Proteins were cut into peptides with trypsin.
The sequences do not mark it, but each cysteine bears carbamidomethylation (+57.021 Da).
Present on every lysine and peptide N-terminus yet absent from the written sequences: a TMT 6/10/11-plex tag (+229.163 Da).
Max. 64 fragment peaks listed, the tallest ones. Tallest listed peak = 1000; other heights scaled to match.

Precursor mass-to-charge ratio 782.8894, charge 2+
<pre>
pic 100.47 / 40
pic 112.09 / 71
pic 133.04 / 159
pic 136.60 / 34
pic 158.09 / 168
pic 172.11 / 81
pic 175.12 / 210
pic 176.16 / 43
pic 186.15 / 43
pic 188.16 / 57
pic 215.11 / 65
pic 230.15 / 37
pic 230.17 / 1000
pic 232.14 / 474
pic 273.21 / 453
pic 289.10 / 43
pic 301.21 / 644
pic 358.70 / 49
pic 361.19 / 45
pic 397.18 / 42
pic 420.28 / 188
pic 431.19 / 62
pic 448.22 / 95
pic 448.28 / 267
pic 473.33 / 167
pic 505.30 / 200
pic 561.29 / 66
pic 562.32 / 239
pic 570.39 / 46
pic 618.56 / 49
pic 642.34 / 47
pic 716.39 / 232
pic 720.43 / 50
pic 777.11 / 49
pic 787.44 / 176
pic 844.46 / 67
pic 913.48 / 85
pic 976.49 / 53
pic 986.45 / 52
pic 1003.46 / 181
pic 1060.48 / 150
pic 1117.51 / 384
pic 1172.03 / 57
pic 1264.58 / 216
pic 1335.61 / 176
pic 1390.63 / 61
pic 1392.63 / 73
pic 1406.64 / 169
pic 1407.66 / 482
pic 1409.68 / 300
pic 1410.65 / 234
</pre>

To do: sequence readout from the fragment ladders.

Neutral precursor mass: 1563.764 Da, from m/z 782.8894 at charge 2+.

y series, read from the C-terminus, starting from water plus a proton (19.018):
y1 175.12: +156.10 = R
y2 232.14: +57.02 = G
y4 448.22: +216.08 = perhaps D + T, or E + S (order unknown)
y5 561.29: +113.07 = L/I
y ion 1003.46: +442.17 = a gap, not read here
y ion 1060.48: +57.02 = G
y ion 1117.51: +57.03 = G
y ion 1264.58: +147.07 = F
Between the last y ion and the whole peptide (MH+): 300.19 = A with the terminal +229.16

b ions read from the N-terminal end; the starting point is a proton (1.007):
b1 301.21: +300.20 = A with the terminal +229.16
b2 448.28: +147.07 = F
b3 505.30: +57.02 = G
b4 562.32: +57.02 = G
b6 716.39: +154.07 = perhaps G + P (order unknown)
b7 787.44: +71.05 = A
b8 844.46: +57.02 = G

Between the cleavages of b 844.46 and y 561.29, by the precursor mass: 160.03 = C(+57.02)

The steps fix AFGG<154.07>AGCL<216.08>GR, where a mass stands for residues that they leave open. Each L may be isoleucine.

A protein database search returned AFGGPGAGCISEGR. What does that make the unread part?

PG accounts for the 154.07 gap (calc. 154.074).
SE accounts for the 216.08 gap (calc. 216.075).
Calculated mass 1563.767 Da; observed 1563.764 Da.

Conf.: confident
Fragment annotation: 175.12 y1, 232.14 y2, 448.22 y4, 561.29 y5, 1003.46 y10, 1060.48 y11, 1117.51 y12, 1264.58 y13, 301.21 b1, 448.28 b2, 505.30 b3, 562.32 b4, 716.39 b6, 787.44 b7, 844.46 b8, 158.09 y1-NH3, 215.11 y2-NH3, 431.19 y4-NH3, 273.21 a1, 420.28 a2, 289.10 internal AGC, 112.09 R-NH3 immonium, 133.04 C(cam) immonium, 230.17 whole tag